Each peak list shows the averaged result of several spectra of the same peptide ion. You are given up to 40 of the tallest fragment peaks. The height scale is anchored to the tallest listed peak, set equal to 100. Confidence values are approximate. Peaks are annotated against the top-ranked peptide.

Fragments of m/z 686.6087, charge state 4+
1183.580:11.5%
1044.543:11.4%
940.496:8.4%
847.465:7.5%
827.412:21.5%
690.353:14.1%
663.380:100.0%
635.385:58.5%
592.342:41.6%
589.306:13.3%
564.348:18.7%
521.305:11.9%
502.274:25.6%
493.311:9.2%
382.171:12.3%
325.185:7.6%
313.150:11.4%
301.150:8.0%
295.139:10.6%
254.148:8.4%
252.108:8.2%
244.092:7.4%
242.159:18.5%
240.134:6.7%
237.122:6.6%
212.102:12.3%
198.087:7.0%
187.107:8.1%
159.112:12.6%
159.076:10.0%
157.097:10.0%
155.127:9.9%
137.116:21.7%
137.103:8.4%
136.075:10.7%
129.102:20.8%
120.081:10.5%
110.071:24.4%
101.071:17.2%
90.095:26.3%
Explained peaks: y1+ (155.127); y2+ (242.159); y4+ (502.274); y5+ (589.306); y6+ (690.353); y7+ (827.412); y8+ (940.496); y10+ (1183.580); b2+ (254.148); b3+ (325.185); b5+ (521.305); b6+ (592.342); b7+ (663.380); b9+ (847.465); y1-H2O+ (137.116); b2-NH3+ (237.122); b11-H2O+ (1044.543); a5+ (493.311); a6+ (564.348); a7+ (635.385); internal TG (159.076); internal SV-CO (159.112); internal SV (187.107); internal AAP (240.134); internal NE (244.092); internal PSQ-H2O (295.139); internal ATGA (301.150); internal PSQ (313.150); imm Q (101.071); imm H (110.071); imm Y (136.075)
Best hit: SR[Label:13C(6)15N(4)]APVAAPSQSVATGAVNEIHTSPYSK[Label:13C(6)15N(2)]
P(correct): 99%
PTMs: a heavy SILAC label on R2 and a heavy SILAC label on K27
Formula: C105[13C]12H189N29[15N]6O40
Monoisotopic mass: 2742.4056 Da
Matched intensity: 83%
Source protein: Sulfite reductase [NADPH] flavoprotein alpha-component (cysJ, P38038)
Protein positions: 207-233
Taxon: Escherichia coli
Residues whose order the peaks leave open: S1-R2, P4-V5, P8-S9, Q10-V17, N18-E19, P24-Y25

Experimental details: The sample was prepared from Escherichia coli. Note that fragmentation was by HCD.